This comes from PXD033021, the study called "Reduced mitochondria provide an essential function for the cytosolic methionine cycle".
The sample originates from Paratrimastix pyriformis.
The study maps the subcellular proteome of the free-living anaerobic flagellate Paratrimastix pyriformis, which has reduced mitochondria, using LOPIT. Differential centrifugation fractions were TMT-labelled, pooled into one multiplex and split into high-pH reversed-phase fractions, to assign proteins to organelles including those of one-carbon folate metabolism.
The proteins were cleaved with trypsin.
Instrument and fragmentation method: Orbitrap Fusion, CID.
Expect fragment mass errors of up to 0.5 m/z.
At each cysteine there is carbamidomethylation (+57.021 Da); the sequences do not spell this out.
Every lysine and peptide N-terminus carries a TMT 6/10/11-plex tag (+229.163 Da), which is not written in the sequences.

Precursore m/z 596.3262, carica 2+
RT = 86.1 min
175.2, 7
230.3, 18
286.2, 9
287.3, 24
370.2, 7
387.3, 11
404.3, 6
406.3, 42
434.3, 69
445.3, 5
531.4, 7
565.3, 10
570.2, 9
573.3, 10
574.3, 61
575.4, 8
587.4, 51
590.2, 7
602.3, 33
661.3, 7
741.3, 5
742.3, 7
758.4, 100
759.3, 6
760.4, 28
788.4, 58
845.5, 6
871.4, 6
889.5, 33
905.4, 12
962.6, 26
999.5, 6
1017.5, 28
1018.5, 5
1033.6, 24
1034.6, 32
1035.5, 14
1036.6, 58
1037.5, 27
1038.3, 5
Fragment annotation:
m/z 175.2: y1
m/z 286.2: y2-17
m/z 287.3: b1
m/z 387.3: y3-17
m/z 404.3: y3
m/z 406.3: a2
m/z 434.3: b2
m/z 531.4: b3
m/z 573.3: y4-17
m/z 587.4: precursor-18^2+
m/z 590.2: y4
m/z 602.3: b4
m/z 661.3: y5
m/z 741.3: y6-17
m/z 758.4: y6
m/z 759.3: y6 M+1
m/z 788.4: b5
m/z 871.4: b6-18
m/z 889.5: b6
m/z 905.4: y7
m/z 999.5: b7-18
m/z 1017.5: b7
m/z 1018.5: b7 M+1
Suggested sequence: GFPAWTQR
Reliability: high
Competing matches: none in contention
Mods: only the fixed ones
Error: -1.7 ppm
Backbone bonds with an ion: 7 of 7
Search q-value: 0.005
Source protein: phosphopyruvate hydratase (PAPYR_1396, A0SNX4)
Residues: 428-435
Peptide ends: one end was not made by the enzyme